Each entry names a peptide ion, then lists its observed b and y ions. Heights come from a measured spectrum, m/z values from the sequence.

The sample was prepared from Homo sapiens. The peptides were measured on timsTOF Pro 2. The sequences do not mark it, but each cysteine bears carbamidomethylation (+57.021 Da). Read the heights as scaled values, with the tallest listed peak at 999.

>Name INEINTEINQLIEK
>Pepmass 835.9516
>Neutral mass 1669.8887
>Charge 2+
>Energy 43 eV
1. 357.177|999 (b3)
2. 389.239|643 (y3)
3. 470.261|981 (b4)
4. 502.324|547 (y4)
5. 584.304|756 (b5)
6. 630.382|973 (y5)
7. 744.425|860 (y6)
8. 814.394|825 (b7)
9. 857.509|773 (y7)
10. 927.478|417 (b8)
11. 1087.599|478 (y9)
12. 1201.642|695 (y10)
13. 1443.769|617 (y12)
14. 1524.790|469 (b13)
//

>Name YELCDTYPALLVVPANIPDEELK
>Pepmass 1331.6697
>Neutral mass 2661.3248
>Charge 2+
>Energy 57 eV
1. 633.309|999 (y5)
2. 730.362|130 (y6)
3. 782.303|859 (b6)
4. 945.366|829 (b7)
5. 1028.526|350 (y9)
6. 1125.579|849 (y10)
7. 1226.540|799 (b10)
8. 1323.715|539 (y12)
9. 1339.624|400 (b11)
10. 1436.800|440 (y13)
//

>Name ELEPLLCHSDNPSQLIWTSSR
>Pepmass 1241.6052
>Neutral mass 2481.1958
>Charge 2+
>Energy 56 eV
1. 450.231|558 (y4)
2. 582.313|723 (b5)
3. 636.310|999 (y5)
4. 695.397|124 (b6)
5. 749.394|531 (y6)
6. 855.428|413 (b7)
7. 862.478|441 (y7)
8. 1174.621|779 (y10)
9. 1288.664|482 (y11)
10. 1492.674|448 (b13)
//

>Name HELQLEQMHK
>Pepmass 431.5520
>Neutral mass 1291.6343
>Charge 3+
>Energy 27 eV
1. 267.109|999 (b2)
2. 284.172|571 (y2)
3. 380.193|377 (b3)
4. 415.212|559 (y3)
5. 505.242|394 (b8²⁺)
6. 508.251|559 (b4)
7. 543.271|908 (y4)
8. 621.336|588 (b5)
9. 672.313|388 (y5)
10. 750.378|211 (b6)
11. 1009.477|462 (b8)
//

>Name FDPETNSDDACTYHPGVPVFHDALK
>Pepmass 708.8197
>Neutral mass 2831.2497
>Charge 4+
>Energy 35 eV
1. 260.197|299 (y2)
2. 263.103|146 (b2)
3. 292.164|532 (y5²⁺)
4. 331.234|241 (y3)
5. 365.698|245 (y6²⁺)
6. 446.261|999 (y4)
7. 463.758|858 (y8²⁺)
8. 489.198|197 (b4)
9. 583.320|856 (y5)
10. 590.246|255 (b5)
11. 590.330|323 (y11²⁺)
12. 658.859|282 (y12²⁺)
13. 704.289|70 (b6)
14. 730.388|797 (y6)
15. 740.391|311 (y13²⁺)
16. 790.915|304 (y14²⁺)
17. 791.321|119 (b7)
18. 829.457|119 (y7)
19. 870.930|486 (y15²⁺)
20. 904.347|85 (b16²⁺)
21. 906.348|126 (b8)
22. 906.448|272 (y16²⁺)
23. 926.509|899 (y8)
24. 963.962|226 (y17²⁺)
25. 1002.407|151 (b18²⁺)
26. 1021.375|119 (b9)
27. 1021.475|542 (y18²⁺)
28. 1025.578|284 (y9)
29. 1051.942|165 (b19²⁺)
30. 1064.991|671 (y19²⁺)
31. 1082.599|280 (y10)
32. 1092.412|219 (b10)
33. 1122.013|260 (y20²⁺)
34. 1172.537|262 (y21²⁺)
35. 1179.652|433 (y11)
36. 1237.058|357 (y22²⁺)
37. 1316.711|102 (y12)
38. 1479.774|160 (y13)
//

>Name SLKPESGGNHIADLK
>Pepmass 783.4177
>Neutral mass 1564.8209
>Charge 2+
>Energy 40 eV
1. 375.224|82 (y3)
2. 426.271|660 (b4)
3. 559.345|513 (y5)
4. 867.468|550 (y8)
5. 870.432|541 (b9)
6. 924.490|999 (y9)
7. 1007.490|541 (b10)
8. 1011.522|999 (y10)
9. 1140.564|706 (y11)
10. 1237.617|532 (y12)
//

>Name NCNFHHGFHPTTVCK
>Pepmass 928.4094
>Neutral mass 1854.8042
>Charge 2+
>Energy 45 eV
1. 307.143|793 (y2)
2. 389.124|747 (b3)
3. 507.260|435 (y4)
4. 536.192|168 (b4)
5. 673.251|999 (b5)
6. 705.360|808 (y6)
7. 842.419|915 (y7)
8. 1014.400|76 (b8)
9. 1046.509|648 (y9)
10. 1151.459|351 (b9)
11. 1183.568|671 (y10)
//

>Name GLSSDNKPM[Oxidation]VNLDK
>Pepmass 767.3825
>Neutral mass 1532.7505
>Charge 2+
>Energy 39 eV
1. 489.267|999 (y4)
2. 588.335|591 (y5)
3. 735.371|693 (y6)
4. 832.423|428 (y7)
5. 1074.561|707 (y9)
6. 1159.541|639 (b11)
7. 1276.620|693 (y11)
//